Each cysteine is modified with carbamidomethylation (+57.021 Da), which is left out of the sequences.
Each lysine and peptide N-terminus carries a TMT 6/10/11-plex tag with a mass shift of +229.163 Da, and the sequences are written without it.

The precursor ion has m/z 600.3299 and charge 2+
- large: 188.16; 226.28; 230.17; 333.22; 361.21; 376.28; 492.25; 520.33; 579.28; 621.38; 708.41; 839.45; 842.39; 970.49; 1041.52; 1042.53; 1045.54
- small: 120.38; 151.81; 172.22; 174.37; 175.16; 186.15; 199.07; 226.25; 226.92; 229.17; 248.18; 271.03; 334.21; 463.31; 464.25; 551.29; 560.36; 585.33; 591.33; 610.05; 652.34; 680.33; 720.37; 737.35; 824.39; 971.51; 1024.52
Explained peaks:
y1 +K 376.28
y2 +S 463.31
y3 +G 520.33
y4 +T 621.38
y5 +S 708.41
y6 +M 839.45
b1 +M 361.21
b2 +M 492.25
b3 +S 579.28
b4 +T 680.33
b5 +G 737.35
b6 +S 824.39
a1 333.22
a2 464.25
a3 551.29
a4 652.34
precursor-H2O 2+ 591.33
tag ion 230.17
Peptide call: MMSTGSK
Reliability: 99%
Modifications: only the fixed ones; Formula: C44[13C]8H92N10[15N]2O15S2; Error: -0.3 ppm; Bonds covered: 6 of 6; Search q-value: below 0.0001; Protein: Carboxypeptidase D (CPD, O75976); Residues the ladder does not order: none

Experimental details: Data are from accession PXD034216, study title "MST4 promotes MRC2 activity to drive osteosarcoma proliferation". This one is from Homo sapiens. Sample details: strain: SaOS-2; material: osteosarcoma cells; tmt mix: MST4 overexpression and empty vector control, three replicates each. Protein digestion was performed with trypsin. Precursors were fragmented using HCD; instrument: Orbitrap Fusion.